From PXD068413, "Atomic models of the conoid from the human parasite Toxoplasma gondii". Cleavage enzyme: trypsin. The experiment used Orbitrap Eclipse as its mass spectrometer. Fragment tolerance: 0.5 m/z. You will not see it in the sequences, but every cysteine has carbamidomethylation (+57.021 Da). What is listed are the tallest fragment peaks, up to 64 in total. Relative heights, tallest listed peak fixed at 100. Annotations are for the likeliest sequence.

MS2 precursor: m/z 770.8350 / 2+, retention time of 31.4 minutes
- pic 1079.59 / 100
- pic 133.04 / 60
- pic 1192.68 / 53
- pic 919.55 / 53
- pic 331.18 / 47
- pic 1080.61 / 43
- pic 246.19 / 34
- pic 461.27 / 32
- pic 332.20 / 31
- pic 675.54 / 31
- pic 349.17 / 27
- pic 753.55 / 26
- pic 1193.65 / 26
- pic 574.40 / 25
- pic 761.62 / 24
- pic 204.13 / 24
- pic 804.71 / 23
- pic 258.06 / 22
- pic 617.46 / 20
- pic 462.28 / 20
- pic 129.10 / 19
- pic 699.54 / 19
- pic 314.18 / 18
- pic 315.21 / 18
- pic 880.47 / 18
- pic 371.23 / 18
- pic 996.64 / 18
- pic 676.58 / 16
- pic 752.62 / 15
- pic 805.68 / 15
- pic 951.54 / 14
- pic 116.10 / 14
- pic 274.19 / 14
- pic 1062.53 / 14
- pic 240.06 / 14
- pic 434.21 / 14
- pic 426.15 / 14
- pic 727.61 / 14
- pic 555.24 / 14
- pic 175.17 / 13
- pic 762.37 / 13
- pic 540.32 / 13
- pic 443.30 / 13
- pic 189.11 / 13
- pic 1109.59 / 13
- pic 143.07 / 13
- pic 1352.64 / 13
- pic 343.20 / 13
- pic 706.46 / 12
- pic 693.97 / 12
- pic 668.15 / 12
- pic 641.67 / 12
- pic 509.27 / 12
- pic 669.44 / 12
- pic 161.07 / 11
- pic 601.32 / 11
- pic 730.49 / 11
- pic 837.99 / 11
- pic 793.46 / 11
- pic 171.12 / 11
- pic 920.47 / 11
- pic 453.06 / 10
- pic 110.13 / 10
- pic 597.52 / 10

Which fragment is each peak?
129.10  y1-H2O
171.12  b2-H2O
189.11  b2
204.13  y2
314.18  y3-H2O
331.18  b3-H2O
349.17  b3
434.21  a4
443.30  y4-H2O
461.27  y4
462.28  b4
540.32  y9²⁺
574.40  y5
675.54  y6
676.58  y6 iso1
727.61  y12²⁺
919.55  y8
920.47  y8 iso1
1062.53  b9-H2O or y9-NH3
1079.59  y9
1192.68  y10
1193.65  y10 iso1
1352.64  y11

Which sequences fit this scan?
STCLCDETLEQGK (prob. 99%)

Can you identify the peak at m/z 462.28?
m/z 462.28 is labelled b4, which refers to the first 4 residues (STCL), charge 1+.

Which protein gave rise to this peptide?
Cysteine repeat modular protein A (TGRH88_069420, A0A7J6K144), residues 572 to 584.

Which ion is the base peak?
The ion at m/z 1079.59 is y9, corresponding to the last 9 residues (CDETLEQGK), charge 1+.

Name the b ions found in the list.
b2, b3 and b4.